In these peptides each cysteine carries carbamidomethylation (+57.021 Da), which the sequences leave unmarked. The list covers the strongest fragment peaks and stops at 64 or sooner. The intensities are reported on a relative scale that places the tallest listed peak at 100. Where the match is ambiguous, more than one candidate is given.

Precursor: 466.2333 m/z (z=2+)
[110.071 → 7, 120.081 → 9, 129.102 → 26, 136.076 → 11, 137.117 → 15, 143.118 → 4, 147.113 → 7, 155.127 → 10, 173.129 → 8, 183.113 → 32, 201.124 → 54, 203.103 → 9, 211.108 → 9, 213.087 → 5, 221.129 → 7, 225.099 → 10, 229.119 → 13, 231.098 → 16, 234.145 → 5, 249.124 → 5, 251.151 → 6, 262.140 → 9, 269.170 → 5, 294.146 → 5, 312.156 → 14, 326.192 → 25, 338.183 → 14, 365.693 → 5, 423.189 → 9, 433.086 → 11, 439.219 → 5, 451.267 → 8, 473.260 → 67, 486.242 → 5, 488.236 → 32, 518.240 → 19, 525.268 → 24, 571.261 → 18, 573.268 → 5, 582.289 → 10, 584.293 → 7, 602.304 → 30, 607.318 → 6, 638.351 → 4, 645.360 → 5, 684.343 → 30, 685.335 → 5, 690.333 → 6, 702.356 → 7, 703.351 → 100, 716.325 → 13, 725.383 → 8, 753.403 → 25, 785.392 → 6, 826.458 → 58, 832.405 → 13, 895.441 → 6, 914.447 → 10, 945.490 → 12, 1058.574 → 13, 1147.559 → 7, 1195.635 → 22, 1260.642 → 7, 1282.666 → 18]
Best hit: EVTEFGNK(+8)
Reliability: 99%
Molecular formula: C34[13C]6H62N8[15N]2O15; Theoretical neutral mass: 930.4538 Da; Mass error: -1.9 ppm; Intensity explained: 38%; Cleavages seen: 6 of 7; Taxon: Homo sapiens; Measured neutral mass: 930.452 Da
Labelled peaks:
m/z 703.351: y6
m/z 473.260: y4
m/z 201.124: a2
m/z 602.304: y5
m/z 326.192: y3
m/z 137.117: y1-H2O
m/z 312.156: b3-H2O
m/z 229.119: b2
m/z 155.127: y1
m/z 211.108: b2-H2O
m/z 120.081: imm(F)
m/z 584.293: y5-H2O
m/z 785.392: y7-NH3
m/z 685.335: y6-H2O
m/z 269.170: y2

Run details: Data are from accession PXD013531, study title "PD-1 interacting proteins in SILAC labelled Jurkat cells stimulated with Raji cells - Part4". The biological material was derived from Homo sapiens. Recorded for this sample: strain: Jurkat T cells with heavy-labelled Raji B cells; material: PD-1-OST affinity-purified complexes from cell lysate; extract: Strep-Tactin affinity purification. Peptides were produced with trypsin as the protease. Measurements were performed with Orbitrap Fusion Lumos as the instrument. Fragment m/z values are singly charged equivalents where a charge could be assigned, and as recorded otherwise.